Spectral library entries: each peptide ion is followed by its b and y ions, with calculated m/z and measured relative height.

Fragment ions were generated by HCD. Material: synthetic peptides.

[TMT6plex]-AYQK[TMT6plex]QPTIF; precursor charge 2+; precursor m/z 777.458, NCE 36
166.09, 2 = y1
279.17, 6 = y2
301.21, 30 = b1
464.27, 21 = b2
475.30, 33 = b4++
477.27, 7 = y4
539.33, 100 = b5++
587.85, 11 = b6++
592.33, 24 = b3
605.33, 1 = y5
638.38, 78 = b7++
694.92, 19 = b8++
949.59, 9 = b4
962.59, 6 = y6
1077.65, 12 = b5
1090.65, 5 = y7
1253.71, 6 = y8

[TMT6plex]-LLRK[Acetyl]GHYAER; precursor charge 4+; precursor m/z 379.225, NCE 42
175.12, 92 = y1
304.16, 27 = y2
306.72, 26 = b3++
338.16, 3 = y5++
343.25, 50 = b1
375.20, 100 = y3
391.78, 9 = b4++
420.29, 23 = b5++
456.34, 16 = b2
488.82, 22 = b6++
538.26, 48 = y4
586.32, 3 = y9++
612.44, 24 = b3
732.34, 6 = y6
839.57, 10 = b5

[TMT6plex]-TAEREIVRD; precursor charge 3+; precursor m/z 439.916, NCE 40
134.04, 10 = y1
290.15, 25 = y2
331.22, 59 = b1
344.20, 40 = b4++
389.21, 52 = y3
394.22, 30 = y6++
402.26, 100 = b2
408.72, 90 = b5++
458.75, 5 = y7++
465.27, 58 = b6++
494.26, 22 = y8++
502.30, 61 = y4
514.80, 42 = b7++
531.30, 64 = b3
631.34, 53 = y5
816.44, 3 = b5

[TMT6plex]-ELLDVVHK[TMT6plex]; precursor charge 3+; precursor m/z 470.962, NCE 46
257.17, 27 = y2++
359.21, 47 = b1
376.28, 60 = y1
472.30, 43 = b2
513.33, 28 = y2
585.38, 17 = b3
612.40, 5 = y3
700.41, 100 = b4
799.48, 4 = b5

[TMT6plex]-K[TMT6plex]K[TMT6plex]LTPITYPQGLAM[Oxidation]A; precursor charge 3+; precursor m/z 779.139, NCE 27
237.09, 55 = y2
308.13, 36 = y3
421.21, 3 = y4
478.23, 7 = y5
529.39, 2 = b3++
579.91, 14 = b4++
587.43, 1 = b1
684.98, 20 = b6++
703.34, 18 = y7
735.50, 37 = b7++
817.04, 100 = b8++
865.56, 3 = b9++
866.41, 1 = y8
929.59, 32 = b10++
958.10, 54 = b11++
1014.64, 41 = b12++
1050.16, 37 = b13++
1158.82, 2 = b4
1633.07, 2 = b8

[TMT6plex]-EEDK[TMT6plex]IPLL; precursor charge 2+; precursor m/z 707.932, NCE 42
245.19, 8 = y2
342.24, 12 = y3
359.21, 24 = b1
455.32, 2 = y4
480.77, 83 = b4++
488.26, 17 = b2
537.32, 51 = b5++
585.84, 15 = b6++
603.28, 100 = b3
642.38, 11 = b7++
812.58, 5 = y5
927.61, 1 = y6
960.54, 10 = b4
1056.65, 1 = y7
1073.62, 3 = b5